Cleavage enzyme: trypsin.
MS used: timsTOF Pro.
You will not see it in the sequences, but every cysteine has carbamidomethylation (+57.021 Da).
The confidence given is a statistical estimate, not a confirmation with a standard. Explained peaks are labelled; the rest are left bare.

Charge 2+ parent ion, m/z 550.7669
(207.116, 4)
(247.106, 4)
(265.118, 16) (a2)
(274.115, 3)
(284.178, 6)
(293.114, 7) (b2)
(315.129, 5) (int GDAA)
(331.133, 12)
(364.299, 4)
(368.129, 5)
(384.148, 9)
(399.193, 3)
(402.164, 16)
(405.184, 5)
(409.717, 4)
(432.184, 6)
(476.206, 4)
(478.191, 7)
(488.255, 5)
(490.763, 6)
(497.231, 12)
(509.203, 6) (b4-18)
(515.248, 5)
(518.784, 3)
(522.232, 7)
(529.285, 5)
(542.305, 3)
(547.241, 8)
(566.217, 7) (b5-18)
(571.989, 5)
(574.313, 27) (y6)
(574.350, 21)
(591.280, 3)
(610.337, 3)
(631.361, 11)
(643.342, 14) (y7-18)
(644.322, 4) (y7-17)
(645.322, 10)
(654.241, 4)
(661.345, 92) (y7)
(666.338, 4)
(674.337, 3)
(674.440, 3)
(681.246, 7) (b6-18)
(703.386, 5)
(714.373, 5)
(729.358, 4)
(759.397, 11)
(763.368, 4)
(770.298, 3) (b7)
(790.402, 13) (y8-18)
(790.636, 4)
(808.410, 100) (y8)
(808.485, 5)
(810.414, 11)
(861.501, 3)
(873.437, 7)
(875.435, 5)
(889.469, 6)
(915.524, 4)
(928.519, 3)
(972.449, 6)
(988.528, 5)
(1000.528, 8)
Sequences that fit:
1. EYFSGDAALK (90%)
Modified residues: none; Chemical formula: C50H73N11O17; Error: +0.6 ppm; Bond coverage: 4 of 9; Observed mass: 1099.519 Da; Order not shown by the fragments: E1-Y2, G5-A7, A8-K10